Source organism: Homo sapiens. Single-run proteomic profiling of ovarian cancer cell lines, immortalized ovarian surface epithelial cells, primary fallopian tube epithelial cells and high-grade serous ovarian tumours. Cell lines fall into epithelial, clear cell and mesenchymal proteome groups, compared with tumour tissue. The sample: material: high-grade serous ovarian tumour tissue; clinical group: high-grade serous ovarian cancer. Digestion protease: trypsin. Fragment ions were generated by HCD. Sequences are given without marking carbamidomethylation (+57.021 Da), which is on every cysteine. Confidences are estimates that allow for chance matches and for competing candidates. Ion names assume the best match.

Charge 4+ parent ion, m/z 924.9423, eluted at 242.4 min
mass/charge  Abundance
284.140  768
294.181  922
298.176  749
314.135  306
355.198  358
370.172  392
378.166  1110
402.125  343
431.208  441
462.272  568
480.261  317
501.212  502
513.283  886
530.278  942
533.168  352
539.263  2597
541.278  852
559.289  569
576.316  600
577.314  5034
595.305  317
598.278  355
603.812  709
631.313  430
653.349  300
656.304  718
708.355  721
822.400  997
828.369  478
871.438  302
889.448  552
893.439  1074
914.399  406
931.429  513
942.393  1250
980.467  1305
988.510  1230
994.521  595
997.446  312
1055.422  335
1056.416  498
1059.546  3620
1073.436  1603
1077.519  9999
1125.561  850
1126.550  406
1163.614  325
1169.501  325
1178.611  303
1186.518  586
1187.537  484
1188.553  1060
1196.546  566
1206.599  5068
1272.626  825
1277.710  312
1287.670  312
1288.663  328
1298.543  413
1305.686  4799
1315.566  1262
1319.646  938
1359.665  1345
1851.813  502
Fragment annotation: 284.140 = int. PW | 294.181 = y2+ | 298.176 = int. PIS | 314.135 = int. PDT | 355.198 = int. PISG | 370.172 = int. PSAN | 402.125 = int. N[Deamidated]GDN | 431.208 = int. PWF | 462.272 = b4+ | 480.261 = y3+ | 501.212 = int. PSANM | 530.278 = b10++ | 539.263 = y9++ | 541.278 = int. PISGW | 559.289 = b5-NH3+ | 576.316 = b5+ | 577.314 = y4+ | 595.305 = b11-NH3++ | 603.812 = b11++ | 631.313 = int. PDTVAF | 653.349 = b12++ | 656.304 = int. PISGWN[Deamidated] | 708.355 = y5+ | 822.400 = y6+ | 871.438 = b8-H2O+ | 889.448 = b8+ | 893.439 = y7+ | 980.467 = y8+ | 988.510 = b9+ | 1059.546 = b10+ | 1077.519 = y9+ | 1187.537 = y21-H2O++ | 1188.553 = y10-H2O+ | 1196.546 = y21++ | 1287.670 = b12-H2O+ | 1288.663 = b12-NH3+ | 1305.686 = b12+ | 1319.646 = y11+ | 1851.813 = y16+
Peptide: KIGYNPDTVAFVPISGWN[Deamidated]GDNMLEPSANMPWFK [moderate]; alternatively KIGYNPDTVAFVPISGWNGDN[Deamidated]MLEPSANMPWFK [very low]
Positional isomers that this scan does not fully resolve.